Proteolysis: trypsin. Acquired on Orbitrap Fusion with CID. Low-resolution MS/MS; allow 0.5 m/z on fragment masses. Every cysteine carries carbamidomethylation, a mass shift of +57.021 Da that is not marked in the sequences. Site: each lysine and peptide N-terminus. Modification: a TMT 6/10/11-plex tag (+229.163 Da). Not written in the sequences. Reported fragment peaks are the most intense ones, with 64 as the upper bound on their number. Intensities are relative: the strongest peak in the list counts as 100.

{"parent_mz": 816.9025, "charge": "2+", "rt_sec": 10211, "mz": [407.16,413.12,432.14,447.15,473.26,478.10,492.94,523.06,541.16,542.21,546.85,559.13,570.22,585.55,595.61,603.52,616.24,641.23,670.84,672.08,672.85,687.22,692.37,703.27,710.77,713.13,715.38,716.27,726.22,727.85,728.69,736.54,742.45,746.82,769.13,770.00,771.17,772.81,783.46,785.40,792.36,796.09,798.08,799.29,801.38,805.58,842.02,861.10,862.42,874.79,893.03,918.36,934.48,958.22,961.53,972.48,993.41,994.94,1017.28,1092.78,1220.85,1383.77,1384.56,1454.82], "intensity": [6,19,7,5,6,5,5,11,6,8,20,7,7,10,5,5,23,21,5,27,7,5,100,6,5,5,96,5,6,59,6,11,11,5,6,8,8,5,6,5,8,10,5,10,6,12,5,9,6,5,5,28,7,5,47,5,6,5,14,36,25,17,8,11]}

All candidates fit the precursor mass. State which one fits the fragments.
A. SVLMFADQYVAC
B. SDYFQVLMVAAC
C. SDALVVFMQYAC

Answer: C, SDALVVFMQYAC. Ion types: b and y; matched: 3 for A, 5 for B and 13 for C.

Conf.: 98%
Ions assigned:
ion	m/z
y_3	413.12
b_2	432.14
y_4-18	523.06
y_4	541.16
b_4	616.24
y_5	672.08
b_5	715.38
b_5+i	716.27
y_6-18	801.38
y_7	918.36
b_7	961.53
y_8	1017.28
b_8	1092.78
b_9	1220.85
b_10	1383.77
b_11	1454.82